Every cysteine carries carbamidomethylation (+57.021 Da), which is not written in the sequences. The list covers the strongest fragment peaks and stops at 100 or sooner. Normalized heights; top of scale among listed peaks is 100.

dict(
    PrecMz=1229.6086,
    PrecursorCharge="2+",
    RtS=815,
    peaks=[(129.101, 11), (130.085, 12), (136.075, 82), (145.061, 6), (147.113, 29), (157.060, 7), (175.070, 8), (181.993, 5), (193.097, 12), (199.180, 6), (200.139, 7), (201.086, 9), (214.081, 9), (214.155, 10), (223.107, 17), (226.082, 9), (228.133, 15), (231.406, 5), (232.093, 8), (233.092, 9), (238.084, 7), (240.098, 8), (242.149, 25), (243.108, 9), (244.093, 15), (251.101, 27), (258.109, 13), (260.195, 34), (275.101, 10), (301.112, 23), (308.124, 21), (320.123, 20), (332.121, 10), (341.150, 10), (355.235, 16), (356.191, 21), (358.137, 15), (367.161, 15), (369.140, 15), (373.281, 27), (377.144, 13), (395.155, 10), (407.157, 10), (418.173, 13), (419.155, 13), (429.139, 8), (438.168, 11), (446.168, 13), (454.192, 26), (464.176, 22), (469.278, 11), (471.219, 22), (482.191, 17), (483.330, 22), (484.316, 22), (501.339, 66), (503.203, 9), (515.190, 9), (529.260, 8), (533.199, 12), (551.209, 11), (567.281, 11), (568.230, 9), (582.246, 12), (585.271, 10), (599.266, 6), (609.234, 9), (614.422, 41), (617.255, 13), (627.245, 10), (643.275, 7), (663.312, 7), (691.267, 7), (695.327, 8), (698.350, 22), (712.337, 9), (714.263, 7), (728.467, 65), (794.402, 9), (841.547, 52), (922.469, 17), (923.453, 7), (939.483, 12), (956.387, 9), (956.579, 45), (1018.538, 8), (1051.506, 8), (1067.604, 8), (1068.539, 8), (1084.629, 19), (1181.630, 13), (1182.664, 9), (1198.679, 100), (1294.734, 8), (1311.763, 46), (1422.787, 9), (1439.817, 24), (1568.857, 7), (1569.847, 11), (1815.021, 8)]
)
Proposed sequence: YSSSGYSSAEQINQDLNIQLLK
Chance of being right: 99%
Modifications: none | Elemental formula: C106H168N28O39 | Backbone bonds with an ion: 15 of 21 | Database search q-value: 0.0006 | Residues whose order the peaks leave open: Y1-S2, S3-G5, Y6-A9
What each peak is:
129.101  y1-H2O+
130.085  y1-NH3+
136.075  immonium Y
145.061  int. SG
147.113  y1+
157.060  int. SS-H2O
175.070  int. SS
200.139  int. IN-CO
201.086  int. AE
214.081  int. SSG-H2O
214.155  int. QI-CO
223.107  a2+
228.133  int. IN
232.093  int. SSG
233.092  b2-H2O+
240.098  int. EQ-H2O
242.149  int. QI
243.108  int. NQ
244.093  int. QD
251.101  b2+
258.109  int. EQ
260.195  y2+
308.124  int. SGY
320.123  b3-H2O+
355.235  int. IQL
356.191  int. QIN
358.137  int. NQD
373.281  y3+
395.155  int. SSGY
407.157  b4-H2O+
454.192  a5+
464.176  b5-H2O+
469.278  int. LNIQ
471.219  int. INQD
482.191  b5+
483.330  y4-H2O+
484.316  y4-NH3+
501.339  y4+
614.422  y5+
627.245  b6-H2O+
714.263  b7-H2O+
728.467  y6+
841.547  y7+
956.579  y8+
1067.604  y9-NH3+
1084.629  y9+
1198.679  y10+
1294.734  y11-NH3+
1311.763  y11+
1422.787  y12-NH3+
1439.817  y12+
1568.857  y13+
1569.847  y13+ isotope

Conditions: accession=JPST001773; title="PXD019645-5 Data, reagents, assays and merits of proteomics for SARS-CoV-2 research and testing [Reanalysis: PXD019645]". The proteins underwent trypsin digestion. Source instrument: Orbitrap Fusion Lumos.